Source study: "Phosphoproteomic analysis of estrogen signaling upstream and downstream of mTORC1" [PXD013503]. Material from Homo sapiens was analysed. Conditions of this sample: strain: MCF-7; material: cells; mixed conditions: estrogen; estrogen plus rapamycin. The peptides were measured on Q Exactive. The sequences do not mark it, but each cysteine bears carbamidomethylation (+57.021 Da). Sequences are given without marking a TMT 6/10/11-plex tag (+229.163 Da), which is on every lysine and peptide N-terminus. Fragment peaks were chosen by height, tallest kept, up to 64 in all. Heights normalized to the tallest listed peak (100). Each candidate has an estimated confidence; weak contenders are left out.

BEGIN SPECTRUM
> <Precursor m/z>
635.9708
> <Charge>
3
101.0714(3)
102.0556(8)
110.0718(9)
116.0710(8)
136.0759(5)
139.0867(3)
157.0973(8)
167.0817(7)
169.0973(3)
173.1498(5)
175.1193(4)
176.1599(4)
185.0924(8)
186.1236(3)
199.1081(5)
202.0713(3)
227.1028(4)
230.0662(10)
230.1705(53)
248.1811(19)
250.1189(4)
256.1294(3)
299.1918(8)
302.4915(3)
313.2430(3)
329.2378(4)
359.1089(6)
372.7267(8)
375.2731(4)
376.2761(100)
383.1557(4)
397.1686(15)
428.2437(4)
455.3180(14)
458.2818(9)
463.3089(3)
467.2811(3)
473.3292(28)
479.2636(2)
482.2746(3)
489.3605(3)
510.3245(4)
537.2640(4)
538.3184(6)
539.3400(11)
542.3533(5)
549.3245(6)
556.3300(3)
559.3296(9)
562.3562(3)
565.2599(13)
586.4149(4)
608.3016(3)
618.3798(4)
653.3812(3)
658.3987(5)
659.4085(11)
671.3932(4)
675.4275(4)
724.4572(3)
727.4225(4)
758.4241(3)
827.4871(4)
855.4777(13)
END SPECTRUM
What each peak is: y1 376.28 | y2 473.33 | b1 329.24 | b2 458.28 | b3 559.33 | b4 658.40 | y2-H2O 455.32 | y3-H3PO4 542.35 | y4-H3PO4 671.39 | y5-H3PO4 758.42 | y6-H3PO4^2 428.24 | b5-H3PO4 727.42 | b6-H3PO4 855.48 | imm(Q) 101.07 | imm(E) 102.06 | intact tag 230.17
Sequences that fit: {"VETVS(+79.97)QPSES(+79.97)PK": "90%", "VETVS(+79.97)QPS(+79.97)ESPK": "5%"}
These differ only in where the modification sits.
Modified residues: phosphorylation on S5 and phosphorylation on S10
Theoretical neutral mass: 1904.8939 Da
Backbone bonds with an ion: 6 of 11
Species: Homo sapiens